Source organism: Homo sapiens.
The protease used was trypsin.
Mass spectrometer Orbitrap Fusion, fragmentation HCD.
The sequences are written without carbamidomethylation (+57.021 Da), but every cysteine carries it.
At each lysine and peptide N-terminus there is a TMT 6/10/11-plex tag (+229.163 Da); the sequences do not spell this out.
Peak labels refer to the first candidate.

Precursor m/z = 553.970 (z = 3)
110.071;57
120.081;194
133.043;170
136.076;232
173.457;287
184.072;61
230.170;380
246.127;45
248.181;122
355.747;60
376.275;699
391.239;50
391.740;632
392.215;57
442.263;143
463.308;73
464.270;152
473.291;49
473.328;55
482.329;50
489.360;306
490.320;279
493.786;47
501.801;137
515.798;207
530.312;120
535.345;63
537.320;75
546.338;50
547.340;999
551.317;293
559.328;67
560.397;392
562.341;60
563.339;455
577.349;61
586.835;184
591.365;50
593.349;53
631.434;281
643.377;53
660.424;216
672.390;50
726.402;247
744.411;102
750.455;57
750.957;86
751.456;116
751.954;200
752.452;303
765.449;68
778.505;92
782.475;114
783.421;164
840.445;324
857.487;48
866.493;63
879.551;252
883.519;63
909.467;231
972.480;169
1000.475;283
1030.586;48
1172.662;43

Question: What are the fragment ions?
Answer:
376.275  y1 +K
490.320  y2 +N
547.340  y3 +G
660.424  y4 +L
464.270  b2 +SF
563.339  b3 +V
726.402  b4 +Y
783.421  b5 +G
840.445  b6 +G
1000.475  b7 +C
473.291  y2-NH3
530.312  y3-NH3
535.345  a3
972.480  a7
120.081  imm F
133.043  imm C(cam)
136.076  imm Y
230.170  cleaved tag

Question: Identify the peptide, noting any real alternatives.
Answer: SFVYGGCLGNK
P(correct): 0.99
Apparently also in the isolation window: RIPADTFAALK (3+, m/z 554.34): y2 489.360, y3 560.397, y4 631.434, y5 778.505, b5 782.475, y6 879.551, b6 883.519, b7 1030.586, b9 1172.662